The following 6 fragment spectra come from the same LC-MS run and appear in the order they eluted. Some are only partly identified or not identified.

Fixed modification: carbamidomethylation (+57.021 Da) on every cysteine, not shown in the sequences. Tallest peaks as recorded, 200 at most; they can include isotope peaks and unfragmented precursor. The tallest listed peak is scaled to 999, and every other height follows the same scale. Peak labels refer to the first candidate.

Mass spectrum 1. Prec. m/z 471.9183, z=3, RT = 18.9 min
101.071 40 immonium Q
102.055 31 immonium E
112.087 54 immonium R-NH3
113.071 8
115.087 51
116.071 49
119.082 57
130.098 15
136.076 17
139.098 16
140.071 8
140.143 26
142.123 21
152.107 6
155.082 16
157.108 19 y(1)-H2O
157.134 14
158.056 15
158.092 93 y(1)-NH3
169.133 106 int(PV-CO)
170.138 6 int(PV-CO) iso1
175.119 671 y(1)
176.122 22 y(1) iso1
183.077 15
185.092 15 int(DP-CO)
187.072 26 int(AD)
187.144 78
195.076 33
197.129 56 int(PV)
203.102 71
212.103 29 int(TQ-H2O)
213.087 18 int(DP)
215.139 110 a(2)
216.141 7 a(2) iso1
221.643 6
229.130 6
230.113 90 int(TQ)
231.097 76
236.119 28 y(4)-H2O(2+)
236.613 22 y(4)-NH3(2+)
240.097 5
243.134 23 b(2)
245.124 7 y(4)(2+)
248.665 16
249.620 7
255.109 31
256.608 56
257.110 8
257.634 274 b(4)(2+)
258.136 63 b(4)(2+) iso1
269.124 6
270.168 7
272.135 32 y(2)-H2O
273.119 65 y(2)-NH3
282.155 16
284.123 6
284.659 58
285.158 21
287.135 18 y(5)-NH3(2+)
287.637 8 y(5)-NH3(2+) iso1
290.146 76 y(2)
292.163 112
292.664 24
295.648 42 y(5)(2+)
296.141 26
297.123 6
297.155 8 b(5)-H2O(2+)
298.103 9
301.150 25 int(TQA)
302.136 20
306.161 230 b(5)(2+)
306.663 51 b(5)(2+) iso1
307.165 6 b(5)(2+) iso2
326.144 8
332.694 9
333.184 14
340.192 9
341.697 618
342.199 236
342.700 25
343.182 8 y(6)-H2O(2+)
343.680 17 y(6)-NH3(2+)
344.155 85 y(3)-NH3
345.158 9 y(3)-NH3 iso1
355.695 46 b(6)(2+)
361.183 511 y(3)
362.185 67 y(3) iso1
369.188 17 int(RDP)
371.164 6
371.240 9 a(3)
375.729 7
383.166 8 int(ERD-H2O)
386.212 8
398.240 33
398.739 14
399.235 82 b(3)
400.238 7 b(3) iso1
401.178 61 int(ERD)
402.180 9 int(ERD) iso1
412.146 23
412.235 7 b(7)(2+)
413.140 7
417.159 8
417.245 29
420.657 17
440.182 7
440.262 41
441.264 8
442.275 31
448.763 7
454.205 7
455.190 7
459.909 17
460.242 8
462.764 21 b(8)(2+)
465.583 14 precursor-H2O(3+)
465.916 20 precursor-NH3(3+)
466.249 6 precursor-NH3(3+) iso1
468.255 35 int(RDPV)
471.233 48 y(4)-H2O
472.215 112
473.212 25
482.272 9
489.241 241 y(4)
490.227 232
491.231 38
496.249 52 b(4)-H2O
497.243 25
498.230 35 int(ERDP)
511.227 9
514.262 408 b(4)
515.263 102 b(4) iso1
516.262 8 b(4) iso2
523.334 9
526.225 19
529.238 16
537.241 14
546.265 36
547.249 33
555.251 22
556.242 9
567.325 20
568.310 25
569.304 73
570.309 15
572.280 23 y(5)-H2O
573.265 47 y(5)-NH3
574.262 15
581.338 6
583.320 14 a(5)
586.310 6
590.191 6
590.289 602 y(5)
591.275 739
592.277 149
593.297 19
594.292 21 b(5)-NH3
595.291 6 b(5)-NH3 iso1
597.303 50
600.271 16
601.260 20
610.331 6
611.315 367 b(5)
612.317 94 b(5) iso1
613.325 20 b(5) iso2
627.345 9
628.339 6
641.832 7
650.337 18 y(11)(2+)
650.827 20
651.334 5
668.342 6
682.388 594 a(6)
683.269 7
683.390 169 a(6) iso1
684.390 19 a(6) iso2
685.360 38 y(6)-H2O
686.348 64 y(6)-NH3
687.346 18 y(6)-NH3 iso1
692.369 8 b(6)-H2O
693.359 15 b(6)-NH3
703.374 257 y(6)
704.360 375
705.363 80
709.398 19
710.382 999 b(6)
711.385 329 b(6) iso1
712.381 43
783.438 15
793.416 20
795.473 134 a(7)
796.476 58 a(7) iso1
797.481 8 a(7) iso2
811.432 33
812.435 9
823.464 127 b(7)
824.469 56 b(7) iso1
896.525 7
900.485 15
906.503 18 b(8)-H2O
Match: LERDPVITQADR as its M+1 isotope
Assignment confidence: 85%
Also possible: something else 15%

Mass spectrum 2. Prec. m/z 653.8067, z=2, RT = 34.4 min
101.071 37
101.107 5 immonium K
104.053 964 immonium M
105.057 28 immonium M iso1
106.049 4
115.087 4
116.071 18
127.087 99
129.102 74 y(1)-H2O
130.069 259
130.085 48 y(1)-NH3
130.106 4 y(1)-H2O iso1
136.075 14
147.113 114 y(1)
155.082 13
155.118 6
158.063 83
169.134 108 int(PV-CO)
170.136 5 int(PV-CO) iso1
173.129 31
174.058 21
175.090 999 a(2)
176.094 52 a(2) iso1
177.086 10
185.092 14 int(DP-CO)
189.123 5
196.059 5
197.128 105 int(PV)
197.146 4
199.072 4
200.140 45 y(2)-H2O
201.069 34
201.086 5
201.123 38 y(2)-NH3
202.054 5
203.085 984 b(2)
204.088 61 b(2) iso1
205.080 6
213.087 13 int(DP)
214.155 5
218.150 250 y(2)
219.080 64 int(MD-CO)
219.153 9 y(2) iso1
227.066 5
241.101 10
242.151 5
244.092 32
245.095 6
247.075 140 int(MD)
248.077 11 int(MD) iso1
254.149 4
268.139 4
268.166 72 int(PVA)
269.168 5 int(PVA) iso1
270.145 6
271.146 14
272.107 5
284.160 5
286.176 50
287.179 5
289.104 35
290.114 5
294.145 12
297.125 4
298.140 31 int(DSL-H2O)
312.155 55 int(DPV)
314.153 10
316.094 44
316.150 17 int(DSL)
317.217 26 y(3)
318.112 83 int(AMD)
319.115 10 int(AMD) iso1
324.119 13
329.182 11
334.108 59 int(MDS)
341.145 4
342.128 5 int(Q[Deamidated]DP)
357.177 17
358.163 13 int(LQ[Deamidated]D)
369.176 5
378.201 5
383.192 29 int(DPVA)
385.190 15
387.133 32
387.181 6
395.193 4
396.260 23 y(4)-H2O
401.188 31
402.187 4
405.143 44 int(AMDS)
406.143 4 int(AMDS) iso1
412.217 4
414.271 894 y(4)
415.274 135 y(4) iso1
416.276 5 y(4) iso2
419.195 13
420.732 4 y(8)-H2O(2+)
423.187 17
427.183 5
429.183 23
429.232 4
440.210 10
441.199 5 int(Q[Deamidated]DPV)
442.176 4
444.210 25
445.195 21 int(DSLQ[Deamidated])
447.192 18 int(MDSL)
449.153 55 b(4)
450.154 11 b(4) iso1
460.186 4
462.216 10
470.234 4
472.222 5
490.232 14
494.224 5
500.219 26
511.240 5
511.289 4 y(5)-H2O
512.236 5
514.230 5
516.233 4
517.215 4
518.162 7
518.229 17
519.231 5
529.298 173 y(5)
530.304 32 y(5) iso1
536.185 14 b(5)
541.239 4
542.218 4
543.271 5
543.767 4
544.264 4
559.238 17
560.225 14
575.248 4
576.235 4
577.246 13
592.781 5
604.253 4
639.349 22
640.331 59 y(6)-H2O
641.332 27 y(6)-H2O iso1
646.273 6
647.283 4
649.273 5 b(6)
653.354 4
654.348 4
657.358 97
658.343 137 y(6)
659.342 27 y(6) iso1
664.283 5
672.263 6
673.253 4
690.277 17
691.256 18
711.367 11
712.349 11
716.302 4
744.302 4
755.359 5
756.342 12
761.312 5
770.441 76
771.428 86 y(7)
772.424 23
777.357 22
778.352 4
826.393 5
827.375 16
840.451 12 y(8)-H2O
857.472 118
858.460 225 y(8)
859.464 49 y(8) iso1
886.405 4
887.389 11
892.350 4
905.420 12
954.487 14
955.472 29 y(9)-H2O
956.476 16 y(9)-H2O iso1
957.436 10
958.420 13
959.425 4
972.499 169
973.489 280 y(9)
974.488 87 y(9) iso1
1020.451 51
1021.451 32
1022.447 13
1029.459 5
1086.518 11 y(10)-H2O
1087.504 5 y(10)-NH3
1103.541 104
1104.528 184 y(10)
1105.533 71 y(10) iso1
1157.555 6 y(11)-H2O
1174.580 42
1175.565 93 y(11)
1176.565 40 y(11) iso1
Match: MAMDSLQ[Deamidated]DPVAK
Assignment confidence: 75%
Also possible: MAMDSLQDPVAK as its M+1 isotope 15%
Either deamidation, or the instrument picked a heavier isotope.

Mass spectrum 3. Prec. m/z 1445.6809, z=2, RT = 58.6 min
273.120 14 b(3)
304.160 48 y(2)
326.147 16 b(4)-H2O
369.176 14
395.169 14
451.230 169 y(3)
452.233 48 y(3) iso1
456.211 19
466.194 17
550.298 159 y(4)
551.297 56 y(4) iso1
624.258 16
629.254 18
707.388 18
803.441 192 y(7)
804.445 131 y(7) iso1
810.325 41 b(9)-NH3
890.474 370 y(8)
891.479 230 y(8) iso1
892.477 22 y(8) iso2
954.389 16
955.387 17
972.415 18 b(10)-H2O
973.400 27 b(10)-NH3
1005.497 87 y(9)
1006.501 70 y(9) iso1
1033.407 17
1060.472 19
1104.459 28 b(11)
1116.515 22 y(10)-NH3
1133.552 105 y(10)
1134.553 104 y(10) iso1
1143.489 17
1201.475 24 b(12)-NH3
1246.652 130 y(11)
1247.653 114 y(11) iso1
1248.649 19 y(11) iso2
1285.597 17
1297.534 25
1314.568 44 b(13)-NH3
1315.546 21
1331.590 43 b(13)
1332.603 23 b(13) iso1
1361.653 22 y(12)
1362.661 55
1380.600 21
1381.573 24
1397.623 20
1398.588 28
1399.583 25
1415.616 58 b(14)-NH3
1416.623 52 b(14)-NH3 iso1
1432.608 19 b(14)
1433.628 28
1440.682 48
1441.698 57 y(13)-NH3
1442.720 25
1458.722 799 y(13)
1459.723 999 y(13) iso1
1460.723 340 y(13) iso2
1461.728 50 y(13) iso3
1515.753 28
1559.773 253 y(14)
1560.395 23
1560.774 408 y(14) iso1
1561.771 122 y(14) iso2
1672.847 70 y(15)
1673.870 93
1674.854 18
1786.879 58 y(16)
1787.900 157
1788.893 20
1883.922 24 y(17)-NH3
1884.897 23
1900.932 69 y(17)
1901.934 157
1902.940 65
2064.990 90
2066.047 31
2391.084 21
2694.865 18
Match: ANSASAN[Ammonia-loss]DLYNNLTPDLQDSPGVVFER
Assignment confidence: 70%
Also possible: something else 30%

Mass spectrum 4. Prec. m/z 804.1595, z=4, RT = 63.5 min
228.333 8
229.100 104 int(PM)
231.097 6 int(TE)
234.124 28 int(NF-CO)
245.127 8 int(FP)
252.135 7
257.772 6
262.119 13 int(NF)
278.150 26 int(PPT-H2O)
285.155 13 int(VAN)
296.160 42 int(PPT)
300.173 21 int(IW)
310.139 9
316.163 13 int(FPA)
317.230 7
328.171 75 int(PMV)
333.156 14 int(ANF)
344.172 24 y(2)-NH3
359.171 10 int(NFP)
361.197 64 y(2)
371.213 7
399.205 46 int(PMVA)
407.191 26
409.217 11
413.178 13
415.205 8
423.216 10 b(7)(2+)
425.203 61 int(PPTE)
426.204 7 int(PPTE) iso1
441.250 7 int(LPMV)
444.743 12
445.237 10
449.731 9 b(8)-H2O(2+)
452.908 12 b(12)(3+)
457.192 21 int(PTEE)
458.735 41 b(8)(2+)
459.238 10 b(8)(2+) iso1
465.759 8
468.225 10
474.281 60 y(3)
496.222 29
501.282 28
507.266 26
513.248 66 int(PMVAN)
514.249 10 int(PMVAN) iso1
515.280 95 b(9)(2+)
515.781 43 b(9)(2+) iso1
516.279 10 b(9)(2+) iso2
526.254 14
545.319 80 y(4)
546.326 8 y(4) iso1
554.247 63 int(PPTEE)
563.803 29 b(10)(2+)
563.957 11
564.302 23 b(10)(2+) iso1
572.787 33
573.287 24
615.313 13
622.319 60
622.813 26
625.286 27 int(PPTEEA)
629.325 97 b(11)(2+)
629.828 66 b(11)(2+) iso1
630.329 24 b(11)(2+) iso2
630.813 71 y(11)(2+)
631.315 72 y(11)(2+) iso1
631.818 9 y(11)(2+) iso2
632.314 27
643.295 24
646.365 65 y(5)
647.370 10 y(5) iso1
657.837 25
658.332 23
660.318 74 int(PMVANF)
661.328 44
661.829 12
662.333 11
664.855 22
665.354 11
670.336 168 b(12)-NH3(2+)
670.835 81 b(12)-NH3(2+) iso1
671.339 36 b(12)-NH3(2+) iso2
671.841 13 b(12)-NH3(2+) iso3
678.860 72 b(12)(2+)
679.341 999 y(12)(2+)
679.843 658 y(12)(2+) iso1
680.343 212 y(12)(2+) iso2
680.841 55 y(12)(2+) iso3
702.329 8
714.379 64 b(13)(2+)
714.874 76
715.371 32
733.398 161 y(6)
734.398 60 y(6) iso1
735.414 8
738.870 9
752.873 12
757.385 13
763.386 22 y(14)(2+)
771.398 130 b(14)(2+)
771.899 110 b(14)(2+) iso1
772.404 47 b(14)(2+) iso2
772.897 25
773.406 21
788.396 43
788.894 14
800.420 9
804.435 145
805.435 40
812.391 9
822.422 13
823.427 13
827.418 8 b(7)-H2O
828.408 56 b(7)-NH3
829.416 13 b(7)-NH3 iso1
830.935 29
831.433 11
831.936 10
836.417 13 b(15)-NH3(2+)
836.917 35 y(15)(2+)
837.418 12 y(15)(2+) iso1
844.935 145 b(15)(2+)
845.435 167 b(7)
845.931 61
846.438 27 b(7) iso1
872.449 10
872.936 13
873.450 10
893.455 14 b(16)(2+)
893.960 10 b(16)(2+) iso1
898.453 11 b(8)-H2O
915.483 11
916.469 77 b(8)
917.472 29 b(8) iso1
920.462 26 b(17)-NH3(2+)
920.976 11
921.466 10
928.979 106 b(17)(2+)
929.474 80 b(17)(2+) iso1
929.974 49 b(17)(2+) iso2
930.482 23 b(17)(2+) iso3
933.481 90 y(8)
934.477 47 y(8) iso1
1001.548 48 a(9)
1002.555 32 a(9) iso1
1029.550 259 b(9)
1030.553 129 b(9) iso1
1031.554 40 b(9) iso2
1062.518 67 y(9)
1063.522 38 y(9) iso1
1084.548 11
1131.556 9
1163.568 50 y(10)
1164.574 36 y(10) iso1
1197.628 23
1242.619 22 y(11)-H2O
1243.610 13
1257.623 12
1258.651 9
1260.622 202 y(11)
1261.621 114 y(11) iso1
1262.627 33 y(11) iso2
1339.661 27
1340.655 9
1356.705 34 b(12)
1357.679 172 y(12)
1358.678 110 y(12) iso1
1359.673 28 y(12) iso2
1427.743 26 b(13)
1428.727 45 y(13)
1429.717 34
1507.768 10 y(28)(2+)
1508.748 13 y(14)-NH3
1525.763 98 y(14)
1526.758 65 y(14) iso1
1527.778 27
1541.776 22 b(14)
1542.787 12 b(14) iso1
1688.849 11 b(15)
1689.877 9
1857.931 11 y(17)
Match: [Carbamyl]-RKGMDTLALPMVANFPAPPTEEASTAIWR
Assignment confidence: 50%
Also possible: something else 50%

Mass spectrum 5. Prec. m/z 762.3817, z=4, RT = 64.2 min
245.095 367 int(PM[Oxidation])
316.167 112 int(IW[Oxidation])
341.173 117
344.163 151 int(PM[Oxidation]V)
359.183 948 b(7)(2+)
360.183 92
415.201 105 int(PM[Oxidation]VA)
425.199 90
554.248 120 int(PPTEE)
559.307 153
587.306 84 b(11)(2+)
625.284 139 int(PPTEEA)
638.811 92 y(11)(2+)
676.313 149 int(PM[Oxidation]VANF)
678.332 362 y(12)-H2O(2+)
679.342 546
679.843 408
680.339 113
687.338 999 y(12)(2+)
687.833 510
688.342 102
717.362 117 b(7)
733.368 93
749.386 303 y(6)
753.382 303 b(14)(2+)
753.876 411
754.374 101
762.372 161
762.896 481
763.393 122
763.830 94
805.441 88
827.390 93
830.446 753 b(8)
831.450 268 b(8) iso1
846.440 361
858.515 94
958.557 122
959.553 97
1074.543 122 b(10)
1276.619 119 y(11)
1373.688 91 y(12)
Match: KGMDTLALPM[Oxidation]VANFPAPPTEEASTAIW[Oxidation]R
Assignment confidence: 25%
Also possible: something else 75%

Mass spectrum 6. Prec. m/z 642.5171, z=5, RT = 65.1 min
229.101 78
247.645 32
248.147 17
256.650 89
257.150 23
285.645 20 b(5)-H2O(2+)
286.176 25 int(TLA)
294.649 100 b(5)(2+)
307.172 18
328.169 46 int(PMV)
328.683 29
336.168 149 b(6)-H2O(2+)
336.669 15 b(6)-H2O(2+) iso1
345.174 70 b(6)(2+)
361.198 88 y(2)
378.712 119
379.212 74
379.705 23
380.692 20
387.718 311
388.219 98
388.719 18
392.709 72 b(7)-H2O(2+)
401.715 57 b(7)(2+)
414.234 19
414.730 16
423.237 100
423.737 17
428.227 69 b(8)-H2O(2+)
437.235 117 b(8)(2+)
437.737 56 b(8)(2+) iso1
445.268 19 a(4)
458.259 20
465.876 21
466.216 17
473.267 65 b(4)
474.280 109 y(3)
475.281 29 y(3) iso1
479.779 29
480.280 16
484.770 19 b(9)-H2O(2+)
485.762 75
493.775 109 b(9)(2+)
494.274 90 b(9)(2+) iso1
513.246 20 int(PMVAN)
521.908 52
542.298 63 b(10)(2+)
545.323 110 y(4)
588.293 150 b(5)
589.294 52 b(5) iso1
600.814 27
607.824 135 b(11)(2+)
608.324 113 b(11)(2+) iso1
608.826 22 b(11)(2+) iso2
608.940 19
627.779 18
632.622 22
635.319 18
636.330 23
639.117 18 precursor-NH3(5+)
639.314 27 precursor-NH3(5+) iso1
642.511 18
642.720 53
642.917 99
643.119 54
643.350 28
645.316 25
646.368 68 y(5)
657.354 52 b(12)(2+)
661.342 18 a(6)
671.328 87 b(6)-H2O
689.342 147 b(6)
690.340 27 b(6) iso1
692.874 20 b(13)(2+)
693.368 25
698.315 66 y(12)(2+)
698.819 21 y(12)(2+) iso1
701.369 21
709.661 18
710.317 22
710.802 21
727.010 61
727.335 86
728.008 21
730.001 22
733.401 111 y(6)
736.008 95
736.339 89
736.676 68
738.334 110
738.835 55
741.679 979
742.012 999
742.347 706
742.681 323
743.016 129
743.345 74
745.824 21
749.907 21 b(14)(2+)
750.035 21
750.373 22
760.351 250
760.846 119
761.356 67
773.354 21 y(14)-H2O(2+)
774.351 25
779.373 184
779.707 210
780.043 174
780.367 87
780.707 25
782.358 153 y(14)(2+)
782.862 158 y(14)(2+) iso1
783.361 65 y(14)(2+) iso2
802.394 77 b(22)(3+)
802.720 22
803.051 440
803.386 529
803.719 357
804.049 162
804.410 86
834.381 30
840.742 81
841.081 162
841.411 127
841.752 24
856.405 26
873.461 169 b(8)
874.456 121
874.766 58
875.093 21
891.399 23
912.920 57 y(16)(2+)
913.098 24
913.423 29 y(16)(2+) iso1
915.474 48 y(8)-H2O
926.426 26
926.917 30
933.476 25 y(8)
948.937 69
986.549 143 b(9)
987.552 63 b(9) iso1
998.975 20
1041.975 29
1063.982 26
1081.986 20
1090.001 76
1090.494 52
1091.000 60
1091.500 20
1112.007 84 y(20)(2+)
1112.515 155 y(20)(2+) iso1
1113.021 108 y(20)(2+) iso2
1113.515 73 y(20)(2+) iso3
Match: RKGMDTLALPMVANFPAPPTEEASTAIWR with a calcium ion in place of two protons (+37.947 Da) (unlocalised)
Assignment confidence: 90%

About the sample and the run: The origin of the sample is Caulobacter vibrioides. Conditions of this sample: strain: NA1000 derivative; material: cells; extract: anti-FLAG co-immunoprecipitation after formaldehyde crosslinking. Digestion was done with trypsin. Mass spectrometer Q Exactive Plus, fragmentation HCD.